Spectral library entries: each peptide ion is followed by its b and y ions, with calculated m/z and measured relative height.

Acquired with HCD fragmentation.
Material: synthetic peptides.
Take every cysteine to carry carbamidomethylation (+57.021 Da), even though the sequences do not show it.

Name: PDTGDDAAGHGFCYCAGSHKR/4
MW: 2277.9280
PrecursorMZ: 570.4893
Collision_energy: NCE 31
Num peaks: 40
175.12 46 y1+
213.09 93 b2+
292.67 23 y5++
303.21 16 y2+
314.13 23 b3+
328.19 17 y6++
408.20 21 y7++
440.27 23 y3+
486.18 15 b5+
489.73 11 y8++
493.88 35 y12+++
497.70 9 b11++
512.89 9 y13+++
527.30 24 y4+
560.25 27 y15+++
569.75 17 y9++
584.33 95 y5+
598.59 24 y16+++
601.21 22 b6+
636.93 18 y17+++
643.28 21 y10++
651.25 41 b13++
655.36 100 y6+
655.94 38 y18+++
671.79 76 y11++
689.62 66 y19+++
702.28 14 b20+++
727.97 57 y20+++
732.78 9 b14++
740.32 36 y12++
768.83 50 y13++
804.35 40 y14++
815.39 50 y7+
839.87 30 y15++
897.38 25 y16++
954.90 30 y17++
978.46 24 y8+
983.41 57 y18++
1138.49 13 y9+
1342.58 11 y11+

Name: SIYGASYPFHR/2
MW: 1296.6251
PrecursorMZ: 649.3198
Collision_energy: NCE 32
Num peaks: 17
175.12 26 y1+
201.12 30 b2+
312.18 7 y2+
360.18 3 y5++
364.19 3 b3+
421.21 5 b4+
439.22 5 y7++
459.25 4 y3+
467.73 7 y8++
492.25 2 b5+
549.26 17 y9++
556.30 82 y4+
719.36 28 y5+
806.39 60 y6+
877.43 28 y7+
934.45 100 y8+
1097.52 86 y9+

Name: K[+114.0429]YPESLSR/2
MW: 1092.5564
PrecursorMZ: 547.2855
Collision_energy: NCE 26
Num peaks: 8
175.12 1 y1+
262.15 1 y2+
344.68 3 y6++
406.21 25 b2+
462.27 3 y4+
591.31 2 y5+
688.36 100 y6+
851.43 7 y7+

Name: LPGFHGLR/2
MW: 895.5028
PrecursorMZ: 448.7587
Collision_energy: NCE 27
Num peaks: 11
175.12 1 y1+
211.14 3 b2+
241.65 2 y4++
315.18 2 y5++
343.69 6 y6++
345.22 4 y3+
392.22 100 y7++
482.28 7 y4+
629.35 3 y5+
686.37 20 y6+
783.43 10 y7+

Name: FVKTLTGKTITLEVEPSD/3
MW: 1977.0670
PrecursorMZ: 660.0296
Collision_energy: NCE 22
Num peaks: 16
134.04 5 y1+
221.08 5 y2+
247.14 2 b2+
318.13 100 y3+
447.17 5 y4+
545.34 2 b10++
589.37 2 b5+
595.86 2 b11++
652.40 5 b12++
675.28 1 y6+
690.42 3 b6+
716.92 16 b13++
766.46 24 b14++
830.98 95 b15++
879.51 1 b16++
923.02 5 b17++

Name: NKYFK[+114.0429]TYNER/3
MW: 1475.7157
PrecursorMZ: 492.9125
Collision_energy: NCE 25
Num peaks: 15
136.07 14 immonium Y
175.12 15 y1+
243.15 23 b2+
304.16 8 y2+
398.21 15 b5++
406.21 22 b3+
418.20 48 y3+
462.73 33 y6++
536.26 21 y7++
553.28 35 b4+
581.27 59 y4+
617.80 21 y8++
681.84 38 y9++
682.32 100 y5+
795.41 7 b5+

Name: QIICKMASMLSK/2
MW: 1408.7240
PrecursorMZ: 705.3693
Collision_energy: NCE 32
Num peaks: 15
147.11 50 y1+
234.14 66 y2+
242.15 72 b2+
347.23 23 y3+
355.23 30 b3+
478.27 16 y4+
528.26 23 y9++
565.30 21 y5+
584.80 33 y10++
636.34 30 y6+
641.34 14 y11++
767.38 41 y7+
895.47 34 y8+
1055.50 100 y9+
1168.59 78 y10+